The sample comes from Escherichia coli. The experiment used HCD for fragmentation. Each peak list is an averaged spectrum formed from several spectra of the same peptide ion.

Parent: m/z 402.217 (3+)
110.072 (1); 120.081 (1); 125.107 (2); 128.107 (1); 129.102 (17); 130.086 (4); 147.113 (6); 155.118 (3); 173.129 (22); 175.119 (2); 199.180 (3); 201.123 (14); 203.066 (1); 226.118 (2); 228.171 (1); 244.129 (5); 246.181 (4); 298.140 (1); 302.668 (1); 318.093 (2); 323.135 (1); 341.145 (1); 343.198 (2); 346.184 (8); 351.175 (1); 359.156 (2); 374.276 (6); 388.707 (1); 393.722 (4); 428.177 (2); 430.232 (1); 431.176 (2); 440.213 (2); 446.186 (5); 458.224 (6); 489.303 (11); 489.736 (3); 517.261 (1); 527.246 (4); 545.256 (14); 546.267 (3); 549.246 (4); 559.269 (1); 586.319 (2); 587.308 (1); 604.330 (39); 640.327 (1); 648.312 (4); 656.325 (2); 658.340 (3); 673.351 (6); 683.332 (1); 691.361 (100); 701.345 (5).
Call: ILSDKVMNER
Estimated confidence: 90%
Calculated mass: 1203.6282 Da; Explained intensity: 5%; Bonds covered: 5 of 9
Peak identities:
| m/z | ion |
|---|---|
| 175.119 | y1 +R |
| 549.246 | y4 +MNE |
| 648.312 | y5 +V |
| 388.707 | y6^2 +K |
| 489.736 | y8^2 +SD |
| 199.180 | a2 |